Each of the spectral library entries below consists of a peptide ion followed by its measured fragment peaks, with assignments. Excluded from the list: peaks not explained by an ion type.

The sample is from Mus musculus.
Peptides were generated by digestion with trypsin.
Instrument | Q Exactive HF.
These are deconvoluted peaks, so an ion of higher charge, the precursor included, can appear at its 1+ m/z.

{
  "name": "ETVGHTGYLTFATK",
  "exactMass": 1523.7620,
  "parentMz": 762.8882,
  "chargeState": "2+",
  "mz": [147.113, 213.087, 230.150, 231.098, 248.160, 319.197, 466.267, 567.315, 569.798, 598.309, 625.292, 647.841, 827.367, 900.482, 1001.530, 1059.516, 1138.587, 1177.604, 1195.609, 1276.669, 1524.769],
  "height": [9, 8, 5, 9, 19, 12, 10, 4, 9, 11, 8, 6, 5, 17, 30, 4, 5, 9, 15, 6, 100],
  "ann": ["y1", "b2-H2O", "y2-H2O", "b2", "y2", "y3", "y4", "y5", "y10(2+)", "y11(2+)", "b6", "y12(2+)", "b8-H2O", "y8", "y9", "b10", "y10", "y11-H2O", "y11", "y12-H2O", "prec"]
}
Confidence in the match: confident, 99%

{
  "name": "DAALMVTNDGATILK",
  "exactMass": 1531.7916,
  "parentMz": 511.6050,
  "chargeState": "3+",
  "mz": [147.113, 157.134, 159.077, 173.129, 183.113, 185.129, 187.071, 187.144, 199.181, 201.124, 216.098, 217.137, 227.175, 230.077, 245.132, 256.166, 258.108, 260.197, 316.169, 343.197, 371.192, 373.281, 474.330, 502.232, 602.387, 717.414, 814.430, 831.458, 915.483, 932.509],
  "height": [37, 9, 84, 10, 17, 16, 92, 9, 35, 40, 10, 15, 17, 11, 18, 13, 100, 24, 15, 13, 62, 17, 34, 36, 75, 60, 18, 48, 24, 49],
  "ann": ["y1", "AL-CO internal", "a2", "VT-CO internal", "VT-H2O internal", "AL internal", "b2", "y3(2+)", "IL-CO internal", "VT internal", "TN internal", "LM-CO internal", "IL internal", "ND internal", "LM internal", "AAL internal", "b3", "y2", "ALM internal", "a4", "b4", "y3", "y4", "b5", "y6", "y7", "y8-NH3", "y8", "y9-NH3", "y9"]
}
Confidence in the match: confident, 99%

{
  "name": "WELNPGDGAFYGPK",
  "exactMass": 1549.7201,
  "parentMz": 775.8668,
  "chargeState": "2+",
  "mz": [159.092, 228.134, 244.166, 270.109, 288.134, 301.186, 316.129, 429.213, 464.250, 526.228, 543.256, 545.237, 611.320, 739.378, 767.355, 854.403, 911.424, 990.472, 1008.478, 1122.524, 1235.606, 1364.645],
  "height": [13, 3, 1, 1, 9, 5, 38, 6, 5, 5, 3, 2, 3, 10, 2, 4, 8, 2, 100, 18, 17, 1],
  "ann": ["immonium W", "LN internal", "y2", "PGD internal", "a2", "y3", "b2", "b3", "y4", "b4-NH3", "b4", "PGDGAF internal", "y5", "y7", "prec-NH3(2+)", "y8", "y9", "y10-H2O", "y10", "y11", "y12", "y13"]
}
Confidence in the match: confident, 99%

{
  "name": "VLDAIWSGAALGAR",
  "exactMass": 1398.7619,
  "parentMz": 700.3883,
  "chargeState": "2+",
  "mz": [175.119, 185.165, 213.160, 300.156, 328.187, 371.229, 399.224, 413.239, 558.339, 615.359, 702.390, 888.469, 1001.555, 1072.594, 1187.621],
  "height": [4, 13, 13, 11, 18, 6, 25, 2, 3, 17, 35, 100, 18, 7, 27],
  "ann": ["y1", "a2", "b2", "LDA internal", "b3", "a4", "b4", "LDAI internal", "y6", "y7", "y8", "y9", "y10", "y11", "y12"]
}
Confidence in the match: confident, 99%